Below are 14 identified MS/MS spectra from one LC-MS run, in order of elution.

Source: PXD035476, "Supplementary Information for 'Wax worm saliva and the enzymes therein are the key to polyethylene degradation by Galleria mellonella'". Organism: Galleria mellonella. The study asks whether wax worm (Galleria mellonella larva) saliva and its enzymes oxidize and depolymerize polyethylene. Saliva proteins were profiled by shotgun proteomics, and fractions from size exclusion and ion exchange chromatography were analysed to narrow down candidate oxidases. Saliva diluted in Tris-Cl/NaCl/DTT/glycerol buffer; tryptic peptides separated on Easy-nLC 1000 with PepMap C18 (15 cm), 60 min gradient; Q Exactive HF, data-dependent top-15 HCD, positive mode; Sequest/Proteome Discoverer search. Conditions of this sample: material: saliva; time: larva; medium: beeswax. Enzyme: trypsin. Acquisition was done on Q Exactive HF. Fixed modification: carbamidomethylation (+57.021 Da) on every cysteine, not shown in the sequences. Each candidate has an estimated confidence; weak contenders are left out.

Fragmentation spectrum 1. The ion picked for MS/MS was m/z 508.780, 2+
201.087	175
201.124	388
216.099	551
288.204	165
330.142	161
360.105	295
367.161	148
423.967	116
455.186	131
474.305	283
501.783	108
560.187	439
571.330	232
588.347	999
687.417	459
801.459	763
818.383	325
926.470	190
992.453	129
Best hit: TNNVNSVIR
Conf.: 99%
Next best: none close
Chemical formula: C41H73N15O15
Fragment ions: 216.099 [b2] | 288.204 [y2] | 330.142 [b3] | 474.305 [y4] | 588.347 [y5] | 687.417 [y6] | 801.459 [y7]

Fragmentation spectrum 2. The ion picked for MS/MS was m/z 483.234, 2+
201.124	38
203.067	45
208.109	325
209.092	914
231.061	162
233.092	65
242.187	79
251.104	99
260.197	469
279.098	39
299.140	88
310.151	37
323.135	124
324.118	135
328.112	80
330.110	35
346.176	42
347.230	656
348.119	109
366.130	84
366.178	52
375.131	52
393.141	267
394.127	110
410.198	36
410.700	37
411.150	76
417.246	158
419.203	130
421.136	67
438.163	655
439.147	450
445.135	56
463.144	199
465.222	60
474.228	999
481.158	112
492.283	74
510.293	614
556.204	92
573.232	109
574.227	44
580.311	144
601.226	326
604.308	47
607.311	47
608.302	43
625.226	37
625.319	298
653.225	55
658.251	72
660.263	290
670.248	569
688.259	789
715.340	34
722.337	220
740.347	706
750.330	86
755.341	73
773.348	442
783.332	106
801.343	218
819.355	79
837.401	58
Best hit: QPDDYSLK
Conf.: 99%
Next best: none close
Chemical formula: C42H64N10O16
Fragment ions: 201.124 [SL internal] | 203.067 [DD-CO internal] | 208.109 [b2-H2O] | 209.092 [b2-NH3] | 231.061 [DD internal] | 233.092 [YS-H2O internal] | 242.187 [y2-H2O] | 251.104 [YS internal] | 260.197 [y2] | 279.098 [DY internal] | 323.135 [b3-H2O] | 324.118 [b3-NH3] | 328.112 [PDD internal] | 347.230 [y3] | 348.119 [DYS-H2O internal] | 366.130 [DYS internal] | 394.127 [DDY internal] | 410.198 [y7-H2O^2] | 410.700 [y7-H2O^2 M+1] | 419.203 [y7^2] | 438.163 [b4-H2O] | 439.147 [b4-NH3] | 474.228 [precursor-H2O^2] | 481.158 [DDYS internal] | 492.283 [y4-H2O] | 510.293 [y4] | 601.226 [b5-H2O] | 607.311 [y5-H2O] | 625.319 [y5] | 688.259 [b6-H2O] | 722.337 [y6-H2O] | 740.347 [y6] | 801.343 [b7-H2O] | 819.355 [b7] | 837.401 [y7]

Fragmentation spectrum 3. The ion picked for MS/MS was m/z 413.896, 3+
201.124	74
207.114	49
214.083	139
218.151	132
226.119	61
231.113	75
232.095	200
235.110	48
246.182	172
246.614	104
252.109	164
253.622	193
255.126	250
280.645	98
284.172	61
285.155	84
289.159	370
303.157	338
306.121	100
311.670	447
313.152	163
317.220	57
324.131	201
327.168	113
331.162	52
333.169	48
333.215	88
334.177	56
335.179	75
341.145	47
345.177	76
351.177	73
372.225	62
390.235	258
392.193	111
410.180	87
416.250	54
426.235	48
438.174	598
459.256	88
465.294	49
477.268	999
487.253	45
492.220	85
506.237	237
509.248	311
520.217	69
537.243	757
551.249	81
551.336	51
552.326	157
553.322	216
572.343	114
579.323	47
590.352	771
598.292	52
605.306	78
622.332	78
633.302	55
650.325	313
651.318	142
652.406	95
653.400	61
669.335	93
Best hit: GEHNVLLSGSVK
Conf.: 99%
Next best: none close
Chemical formula: C53H90N16O18
Fragment ions: 201.124 [LS internal] | 214.083 [SGS-H2O internal] | 232.095 [SGS internal] | 246.182 [y2] | 252.109 [HN internal] | 306.121 [b3-H2O] | 324.131 [b3] | 331.162 [SGSV internal] | 333.215 [y3] | 345.177 [LSGS internal] | 351.177 [HNV internal] | 372.225 [y4-H2O] | 390.235 [y4] | 410.180 [a4] | 438.174 [b4] | 459.256 [y5-H2O] | 477.268 [y5] | 509.248 [a5] | 520.217 [b5-NH3] | 537.243 [b5] | 572.343 [y6-H2O] | 590.352 [y6] | 622.332 [a6] | 633.302 [b6-NH3] | 650.325 [b6]

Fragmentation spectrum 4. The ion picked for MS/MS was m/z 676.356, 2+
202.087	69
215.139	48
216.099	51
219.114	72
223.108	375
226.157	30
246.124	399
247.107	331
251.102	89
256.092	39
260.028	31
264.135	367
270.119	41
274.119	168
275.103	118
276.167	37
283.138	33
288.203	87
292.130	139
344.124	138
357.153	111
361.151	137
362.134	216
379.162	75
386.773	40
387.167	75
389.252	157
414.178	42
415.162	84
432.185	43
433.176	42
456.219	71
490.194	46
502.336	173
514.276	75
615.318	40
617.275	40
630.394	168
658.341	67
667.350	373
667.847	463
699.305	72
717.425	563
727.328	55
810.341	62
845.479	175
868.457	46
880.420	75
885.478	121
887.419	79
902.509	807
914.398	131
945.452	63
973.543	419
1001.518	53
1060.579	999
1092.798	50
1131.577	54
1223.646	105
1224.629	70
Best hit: QYSAGQSQLTLR
Conf.: 99%
Next best: none close
Chemical formula: C57H94N18O20
Fragment ions: 215.139 [LT internal] | 216.099 [QS internal] | 223.108 [YS-CO internal] | 251.102 [YS internal] | 264.135 [a2] | 274.119 [b2-H2O] | 275.103 [b2-NH3] | 288.203 [y2] | 292.130 [b2] | 361.151 [b3-H2O] | 362.134 [b3-NH3] | 379.162 [b3] | 389.252 [y3] | 432.185 [b4-H2O] | 433.176 [b4-NH3] | 490.194 [b5-NH3] | 502.336 [y4] | 617.275 [b6-H2O] | 630.394 [y5] | 667.350 [precursor-H2O^2] | 667.847 [precursor-H2O^2 M+1] | 717.425 [y6] | 845.479 [y7] | 885.478 [y8-NH3] | 902.509 [y8] | 945.452 [b9-H2O] | 973.543 [y9] | 1060.579 [y10] | 1223.646 [y11]

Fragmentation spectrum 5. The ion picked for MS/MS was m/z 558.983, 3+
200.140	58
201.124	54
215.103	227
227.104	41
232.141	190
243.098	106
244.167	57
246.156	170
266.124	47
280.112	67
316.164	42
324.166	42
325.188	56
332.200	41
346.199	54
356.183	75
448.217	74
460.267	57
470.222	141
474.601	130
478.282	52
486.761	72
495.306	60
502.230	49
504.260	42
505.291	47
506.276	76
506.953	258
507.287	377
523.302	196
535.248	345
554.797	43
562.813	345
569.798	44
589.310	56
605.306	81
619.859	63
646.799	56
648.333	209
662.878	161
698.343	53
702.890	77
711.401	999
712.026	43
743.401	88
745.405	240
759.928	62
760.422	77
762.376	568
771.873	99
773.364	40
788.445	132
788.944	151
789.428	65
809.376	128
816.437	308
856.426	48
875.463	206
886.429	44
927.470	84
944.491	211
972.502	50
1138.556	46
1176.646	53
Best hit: VGPPSLPQRPISAEAR
Conf.: 90%
Next best: none close
Chemical formula: C73H123N23O22
Fragment ions: 246.156 [y2] | 474.601 [y13^3] | 495.306 [LPQR internal] | 505.291 [y9-H2O^2] | 506.953 [y14^3] | 507.287 [y14^3 M+1] | 562.813 [y10^2] | 662.878 [y12^2] | 702.890 [y13-NH3^2] | 711.401 [y13^2] | 743.401 [y7] | 759.928 [y14^2] | 788.445 [y15^2] | 788.944 [y15^2 M+1]

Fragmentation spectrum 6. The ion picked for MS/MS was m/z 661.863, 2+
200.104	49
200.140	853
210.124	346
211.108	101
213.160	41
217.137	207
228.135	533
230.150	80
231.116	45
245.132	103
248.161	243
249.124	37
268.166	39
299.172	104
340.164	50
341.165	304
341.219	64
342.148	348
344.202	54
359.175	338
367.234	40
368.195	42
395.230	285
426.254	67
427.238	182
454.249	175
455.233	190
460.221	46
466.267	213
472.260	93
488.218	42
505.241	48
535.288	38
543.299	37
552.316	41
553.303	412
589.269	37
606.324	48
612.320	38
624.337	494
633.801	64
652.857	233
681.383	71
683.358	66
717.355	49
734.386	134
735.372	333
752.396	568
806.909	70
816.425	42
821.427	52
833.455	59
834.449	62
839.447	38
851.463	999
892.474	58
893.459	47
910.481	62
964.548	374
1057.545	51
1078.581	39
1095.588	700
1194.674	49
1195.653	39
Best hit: QVMIVQASAFTK
Conf.: 99%
Next best: none close
Chemical formula: C59H99N15O17S
Fragment ions: 200.104 [QA internal] | 200.140 [a2] | 210.124 [b2-H2O] | 211.108 [b2-NH3] | 213.160 [IV internal] | 217.137 [MI-CO internal] | 228.135 [b2] | 230.150 [y2-H2O] | 231.116 [VM internal] | 245.132 [MI internal] | 248.161 [y2] | 249.124 [FT internal] | 299.172 [VQA internal] | 341.165 [b3-H2O] | 341.219 [IVQ internal] | 342.148 [b3-NH3] | 344.202 [VMI internal] | 359.175 [b3] | 395.230 [y3] | 454.249 [b4-H2O] | 455.233 [b4-NH3] | 466.267 [y4] | 472.260 [b4] | 535.288 [y5-H2O] | 553.303 [y5] | 606.324 [y6-H2O] | 624.337 [y6] | 652.857 [precursor-H2O^2] | 681.383 [b6-H2O] | 734.386 [y7-H2O] | 735.372 [y7-NH3] | 752.396 [y7] | 833.455 [y8-H2O] | 839.447 [b8-H2O] | 851.463 [y8] | 910.481 [b9-H2O] | 964.548 [y9] | 1057.545 [b10-H2O] | 1095.588 [y10]

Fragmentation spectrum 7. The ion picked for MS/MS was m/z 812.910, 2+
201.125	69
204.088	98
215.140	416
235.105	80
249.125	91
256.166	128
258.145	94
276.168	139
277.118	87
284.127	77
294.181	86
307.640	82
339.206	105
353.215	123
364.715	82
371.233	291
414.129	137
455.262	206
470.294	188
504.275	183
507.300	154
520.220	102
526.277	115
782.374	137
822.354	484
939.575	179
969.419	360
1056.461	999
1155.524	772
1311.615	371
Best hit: TLVGVVSFGSASGCQR
Conf.: 99%
Next best: none close
Chemical formula: C68H113N21O23S
Fragment ions: 215.140 [b2] | 256.166 [VGV internal] | 353.215 [b4-H2O] | 371.233 [b4] | 470.294 [b5] | 520.220 [y4] | 822.354 [y8] | 969.419 [y9] | 1056.461 [y10] | 1155.524 [y11] | 1311.615 [y13]

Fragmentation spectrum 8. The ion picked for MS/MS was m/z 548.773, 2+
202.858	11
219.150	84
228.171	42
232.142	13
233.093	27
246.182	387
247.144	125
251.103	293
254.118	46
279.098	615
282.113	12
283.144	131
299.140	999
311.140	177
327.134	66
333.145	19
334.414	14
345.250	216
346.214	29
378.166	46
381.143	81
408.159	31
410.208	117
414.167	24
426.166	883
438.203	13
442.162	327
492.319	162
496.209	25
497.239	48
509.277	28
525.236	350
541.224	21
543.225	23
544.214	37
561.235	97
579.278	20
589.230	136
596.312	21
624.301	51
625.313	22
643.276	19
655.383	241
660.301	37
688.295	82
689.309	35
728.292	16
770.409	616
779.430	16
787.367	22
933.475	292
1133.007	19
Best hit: YYDYFVVK
Conf.: 99%
Next best: none close
Chemical formula: C56H73N9O14
Fragment ions: 219.150 [FV-CO internal] | 228.171 [y2-H2O] | 246.182 [y2] | 247.144 [FV internal] | 251.103 [YD-CO internal] | 279.098 [YD internal] | 283.144 [YF-CO internal] | 299.140 [a2] | 311.140 [YF internal] | 327.134 [b2] | 345.250 [y3] | 346.214 [FVV internal] | 410.208 [YFV internal] | 414.167 [a3] | 426.166 [DYF internal] | 442.162 [b3] | 492.319 [y4] | 509.277 [YFVV internal] | 525.236 [DYFV internal] | 589.230 [YDYF internal] | 655.383 [y5] | 770.409 [y6] | 933.475 [y7]

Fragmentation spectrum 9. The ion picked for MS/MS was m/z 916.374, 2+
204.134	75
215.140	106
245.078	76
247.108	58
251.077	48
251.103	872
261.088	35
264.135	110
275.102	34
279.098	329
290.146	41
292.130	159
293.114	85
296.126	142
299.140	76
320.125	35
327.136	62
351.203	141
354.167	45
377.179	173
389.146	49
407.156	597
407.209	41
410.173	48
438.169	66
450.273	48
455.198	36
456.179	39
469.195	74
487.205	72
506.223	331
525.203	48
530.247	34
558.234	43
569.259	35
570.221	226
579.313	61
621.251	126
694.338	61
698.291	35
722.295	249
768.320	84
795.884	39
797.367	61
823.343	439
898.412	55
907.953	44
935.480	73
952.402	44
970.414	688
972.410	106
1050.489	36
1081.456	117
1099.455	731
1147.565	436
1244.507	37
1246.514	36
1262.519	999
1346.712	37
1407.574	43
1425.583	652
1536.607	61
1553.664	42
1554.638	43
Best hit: DYQYYEFTTDESDR
Conf.: 99%
Next best: none close
Chemical formula: C80H106N18O32
Fragment ions: 245.078 [DE internal] | 251.103 [a2] | 261.088 [b2-H2O] | 264.135 [YQ-CO internal] | 275.102 [YE-H2O internal] | 279.098 [b2] | 290.146 [y2] | 292.130 [YQ internal] | 293.114 [YE internal] | 299.140 [YY-CO internal] | 327.136 [YY internal] | 377.179 [y3] | 389.146 [b3-H2O] | 407.156 [b3] | 438.169 [YYE-H2O internal] | 456.179 [YYE internal] | 506.223 [y4] | 570.221 [b4] | 621.251 [y5] | 722.295 [y6] | 768.320 [y12-H2O^2] | 823.343 [y7] | 952.402 [y8-H2O] | 970.414 [y8] | 1099.455 [y9] | 1244.507 [y10-H2O] | 1262.519 [y10] | 1407.574 [y11-H2O] | 1425.583 [y11] | 1536.607 [y12-NH3]

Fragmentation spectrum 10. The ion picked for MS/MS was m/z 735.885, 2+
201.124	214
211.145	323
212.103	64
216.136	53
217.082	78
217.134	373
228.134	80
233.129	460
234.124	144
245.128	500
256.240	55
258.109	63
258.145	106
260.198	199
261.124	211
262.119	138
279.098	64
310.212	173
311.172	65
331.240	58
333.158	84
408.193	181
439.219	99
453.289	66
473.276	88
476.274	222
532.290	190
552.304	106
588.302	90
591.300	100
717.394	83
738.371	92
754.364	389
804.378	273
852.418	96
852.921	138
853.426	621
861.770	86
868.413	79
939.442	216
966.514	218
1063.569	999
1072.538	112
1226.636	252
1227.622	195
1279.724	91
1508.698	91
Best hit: FPYPIVYDTDLK
Conf.: 99%
Next best: none close
Chemical formula: C72H103N13O20
Fragment ions: 211.145 [PI internal] | 217.082 [DT internal] | 217.134 [a2] | 233.129 [PY-CO internal] | 245.128 [b2] | 260.198 [y2] | 261.124 [PY internal] | 279.098 [YD internal] | 310.212 [PIV internal] | 408.193 [b3] | 473.276 [YPIV internal] | 476.274 [y4] | 532.290 [y9^2] | 588.302 [PIVYD internal] | 591.300 [y5] | 717.394 [b6] | 754.364 [y6] | 853.426 [y7] | 966.514 [y8] | 1063.569 [y9] | 1226.636 [y10]

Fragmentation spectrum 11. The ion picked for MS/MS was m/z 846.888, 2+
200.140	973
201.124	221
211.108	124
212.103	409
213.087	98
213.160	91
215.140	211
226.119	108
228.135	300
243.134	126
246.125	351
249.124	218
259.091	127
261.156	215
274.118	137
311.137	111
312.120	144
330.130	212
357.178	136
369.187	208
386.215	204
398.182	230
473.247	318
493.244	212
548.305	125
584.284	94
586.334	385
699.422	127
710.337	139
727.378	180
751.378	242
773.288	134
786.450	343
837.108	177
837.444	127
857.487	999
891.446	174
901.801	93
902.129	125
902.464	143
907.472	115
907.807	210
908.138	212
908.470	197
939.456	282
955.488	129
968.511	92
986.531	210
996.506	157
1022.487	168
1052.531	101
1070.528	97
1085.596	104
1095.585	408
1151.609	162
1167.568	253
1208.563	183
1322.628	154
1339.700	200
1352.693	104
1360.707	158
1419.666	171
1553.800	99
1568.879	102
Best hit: SWPNWMEDVSSIKN
Conf.: 90%
Next best: none close
Chemical formula: C75H109N19O24S
Fragment ions: 246.125 [a2] | 261.156 [y2] | 274.118 [b2] | 548.305 [y5] | 710.337 [y12^2] | 891.446 [y8] | 1022.487 [y9] | 1208.563 [y10] | 1322.628 [y11] | 1419.666 [y12]

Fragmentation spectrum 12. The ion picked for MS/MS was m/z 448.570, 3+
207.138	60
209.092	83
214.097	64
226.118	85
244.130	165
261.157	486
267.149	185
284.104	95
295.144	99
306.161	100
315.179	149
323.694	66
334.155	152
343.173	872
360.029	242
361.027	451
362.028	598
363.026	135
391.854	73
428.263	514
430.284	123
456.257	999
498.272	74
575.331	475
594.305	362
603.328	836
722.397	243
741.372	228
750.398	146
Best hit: RGELFFFWNK
Conf.: 99%
Next best: none close
Chemical formula: C67H90N16O14
Fragment ions: 244.130 [y2-NH3] | 261.157 [y2] | 267.149 [FF-CO internal] | 295.144 [FF internal] | 306.161 [FW-CO internal] | 315.179 [a3] | 334.155 [FW internal] | 343.173 [b3] | 428.263 [a4] | 456.257 [b4] | 575.331 [a5] | 594.305 [y4] | 603.328 [b5] | 722.397 [a6] | 741.372 [y5] | 750.398 [b6]

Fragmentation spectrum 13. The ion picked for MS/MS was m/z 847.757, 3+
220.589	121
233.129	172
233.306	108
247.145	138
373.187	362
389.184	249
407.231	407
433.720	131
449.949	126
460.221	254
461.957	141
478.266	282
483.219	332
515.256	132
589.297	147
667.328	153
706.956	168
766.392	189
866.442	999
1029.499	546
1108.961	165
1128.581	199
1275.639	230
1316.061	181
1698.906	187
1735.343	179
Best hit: GTEGGVPFQFFVFVYPYQAPYK
Conf.: 90%
Next best: none close
Chemical formula: C127H169N25O31
Fragment ions: 247.145 [FV internal] | 373.187 [PFQ internal] | 389.184 [PYQ internal] | 407.231 [y3] | 433.720 [y7^2] | 460.221 [PYQA internal] | 478.266 [y4] | 483.219 [b6-H2O] | 515.256 [y8^2] | 589.297 [y5-NH3] | 667.328 [PFQFF internal] | 766.392 [PFQFFV internal] | 866.442 [y7] | 1029.499 [y8] | 1128.581 [y9] | 1275.639 [y10]

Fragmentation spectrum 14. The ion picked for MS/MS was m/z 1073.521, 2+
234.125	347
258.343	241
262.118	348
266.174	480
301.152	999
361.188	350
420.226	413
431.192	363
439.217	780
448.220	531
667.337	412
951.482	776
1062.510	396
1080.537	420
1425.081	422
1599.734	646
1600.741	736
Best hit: SVNFVGNYWQANVDLYEK
Conf.: 90%
Next best: none close
Chemical formula: C99H140N24O30
Fragment ions: 234.125 [NF-CO internal] | 262.118 [NF internal] | 301.152 [b3] | 361.188 [VNF internal] | 420.226 [a4] | 431.192 [b4-NH3] | 439.217 [y3] | 448.220 [b4] | 667.337 [y5] | 951.482 [y8] | 1062.510 [y9-NH3] | 1599.734 [y13] | 1600.741 [y13 M+1]